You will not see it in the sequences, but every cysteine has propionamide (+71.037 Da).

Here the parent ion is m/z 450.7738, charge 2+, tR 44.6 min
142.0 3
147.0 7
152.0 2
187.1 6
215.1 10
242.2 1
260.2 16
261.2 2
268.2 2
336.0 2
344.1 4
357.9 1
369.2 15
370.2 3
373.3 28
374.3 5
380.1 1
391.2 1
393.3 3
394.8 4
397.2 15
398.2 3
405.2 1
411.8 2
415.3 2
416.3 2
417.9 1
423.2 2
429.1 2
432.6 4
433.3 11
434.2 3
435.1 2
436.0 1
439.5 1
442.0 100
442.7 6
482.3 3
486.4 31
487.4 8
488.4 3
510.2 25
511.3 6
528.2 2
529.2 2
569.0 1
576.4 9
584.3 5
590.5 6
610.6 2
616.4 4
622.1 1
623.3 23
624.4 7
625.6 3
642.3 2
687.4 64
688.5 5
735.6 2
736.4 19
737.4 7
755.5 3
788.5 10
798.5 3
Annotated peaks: 147.0: y1 | 260.2: y2 | 373.3: y3 | 486.4: y4 | 187.1: b2 | 415.3: b4 | 397.2: b4-H2O | 510.2: b5-H2O | 623.3: b6-H2O | 736.4: b7-H2O | 442.0: p-H2O^2 | 374.3: y3 13C | 398.2: b4-H2O 13C | 487.4: y4 13C | 511.3: b5-H2O 13C | 624.4: b6-H2O 13C | 737.4: b7-H2O 13C
Assignment: EGDILLIK - very strong, 99%
Mass error: +0.3 ppm
Share of listed intensity explained: 58%
Cleavages seen: 5 of 7
Neutral mass: 899.533 Da
Order not fixed by the main ion series: E1-G2, D3-I4

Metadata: Sample conditions: run type: fraction series; organism: Methanosaeta and Candidatus Velamenicoccus archaeovorus (enrichment culture); material: cells; medium: methanogenic medium with limonene as carbon source; extract: 10 000 S pellet (10kS cells); fraction: gel slice 02. Enzyme: trypsin. These are CID spectra acquired on LTQ Orbitrap Velos. Low-resolution MS/MS; allow 0.5 m/z on fragment masses.